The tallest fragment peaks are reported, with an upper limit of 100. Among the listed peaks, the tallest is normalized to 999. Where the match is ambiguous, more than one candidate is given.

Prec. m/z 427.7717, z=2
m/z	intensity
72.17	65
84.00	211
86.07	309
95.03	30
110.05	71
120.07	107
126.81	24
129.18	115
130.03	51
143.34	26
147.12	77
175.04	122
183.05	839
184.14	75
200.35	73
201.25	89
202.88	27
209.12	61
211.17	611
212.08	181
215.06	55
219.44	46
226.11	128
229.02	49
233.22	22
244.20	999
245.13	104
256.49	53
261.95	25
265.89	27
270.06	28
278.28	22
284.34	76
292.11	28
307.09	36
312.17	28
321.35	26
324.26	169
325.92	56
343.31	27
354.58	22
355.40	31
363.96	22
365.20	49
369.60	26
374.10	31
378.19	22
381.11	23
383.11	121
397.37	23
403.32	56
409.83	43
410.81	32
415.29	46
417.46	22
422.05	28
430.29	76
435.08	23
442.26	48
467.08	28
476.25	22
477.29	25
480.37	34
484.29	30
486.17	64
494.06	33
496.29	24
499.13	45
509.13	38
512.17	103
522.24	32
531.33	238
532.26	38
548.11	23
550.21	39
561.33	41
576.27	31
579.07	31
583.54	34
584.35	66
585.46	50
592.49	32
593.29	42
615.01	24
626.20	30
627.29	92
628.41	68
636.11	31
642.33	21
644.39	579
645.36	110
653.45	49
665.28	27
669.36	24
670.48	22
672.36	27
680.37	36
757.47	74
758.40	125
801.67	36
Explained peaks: 147.12 y1 +K, 244.20 y2 +P, 343.31 y3 +V, 430.29 y4 +S, 531.33 y5 +T, 644.39 y6 +I, 757.47 y7 +I, 211.17 b2 +PI, 324.26 b3 +I, 129.18 y1-H2O, 226.11 y2-H2O, 627.29 y6-NH3, 183.05 a2, 72.17 immonium V, 86.07 immonium L/I, 532.26 y5 13C, 645.36 y6 13C
Proposed peptide: PIITSVPK
Conf.: 99%
Modified residues: none | Calculated mass: 853.5273 Da | Error: +1.8 ppm | Explained intensity: 54% | Bonds covered: 7 of 7 | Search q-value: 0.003 | Protein match: Chromosome transmission fidelity protein 8 homolog (CHTF8, P0CG13) | Residues: 112-119 | Precursor neutral mass: 853.529 Da

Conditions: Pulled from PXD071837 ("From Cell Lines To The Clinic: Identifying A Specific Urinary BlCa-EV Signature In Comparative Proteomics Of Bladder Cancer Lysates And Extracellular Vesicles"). The sample was obtained from Homo sapiens. Protein digestion was performed with trypsin. The mass spectrometer used was Orbitrap Eclipse, with HCD as the fragmentation method. The fragment scans are low resolution (about ±0.5 m/z).